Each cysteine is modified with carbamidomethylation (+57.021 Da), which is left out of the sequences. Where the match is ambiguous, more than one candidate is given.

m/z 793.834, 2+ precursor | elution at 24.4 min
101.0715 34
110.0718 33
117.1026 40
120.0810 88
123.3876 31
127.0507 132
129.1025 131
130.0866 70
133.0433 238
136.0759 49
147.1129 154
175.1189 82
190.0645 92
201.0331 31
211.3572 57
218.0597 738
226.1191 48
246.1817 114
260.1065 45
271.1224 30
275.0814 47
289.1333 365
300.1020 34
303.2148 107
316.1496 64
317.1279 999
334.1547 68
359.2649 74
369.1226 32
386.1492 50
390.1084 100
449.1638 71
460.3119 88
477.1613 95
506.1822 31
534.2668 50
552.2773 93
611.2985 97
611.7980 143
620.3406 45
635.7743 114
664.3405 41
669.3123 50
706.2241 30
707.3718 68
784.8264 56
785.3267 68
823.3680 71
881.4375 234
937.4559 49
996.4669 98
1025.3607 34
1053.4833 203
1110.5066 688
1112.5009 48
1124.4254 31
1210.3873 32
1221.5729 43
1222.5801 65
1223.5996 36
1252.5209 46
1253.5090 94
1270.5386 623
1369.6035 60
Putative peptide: CGVCGGDSSSCTLVK [99%]
Mods: only the fixed ones
Formula: C60H103N19O25S3
Bond coverage: 12 of 14
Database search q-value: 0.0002
Source protein: A disintegrin and metalloproteinase with thrombospondin motifs 6-like (LOC116295527, A0A6P8I2U8)
Measured neutral mass: 1585.653 Da
Order not fixed by the main ion series: C1-G2
Peak assignments:
* 129.1025 = y1-H2O
* 130.0866 = y1-NH3
* 133.0433 = a1
* 147.1129 = y1
* 190.0645 = a2
* 218.0597 = b2
* 246.1817 = y2
* 260.1065 = internal-VC
* 275.0814 = internal-CGG
* 289.1333 = a3
* 317.1279 = b3
* 359.2649 = y3
* 390.1084 = internal-CGGD
* 449.1638 = a4
* 460.3119 = y4
* 477.1613 = b4
* 620.3406 = y5
* 635.7743 = y12(2+)
* 706.2241 = b7
* 707.3718 = y6
* 784.8264 = precursor-H2O(2+)
* 785.3267 = precursor-NH3(2+)
* 881.4375 = y8
* 996.4669 = y9
* 1053.4833 = y10
* 1110.5066 = y11
* 1210.3873 = b12-H2O
* 1252.5209 = y12-H2O
* 1253.5090 = y12-NH3
* 1270.5386 = y12
* 1369.6035 = y13

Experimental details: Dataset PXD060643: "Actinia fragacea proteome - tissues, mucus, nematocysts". The biological source of the sample is Actinia fragacea. Experimental condition: extract: SDT buffer protein extract, trypsin digest. Protein digestion was performed with trypsin. Mass spectrometer: Q Exactive HF. Fragmentation method: HCD.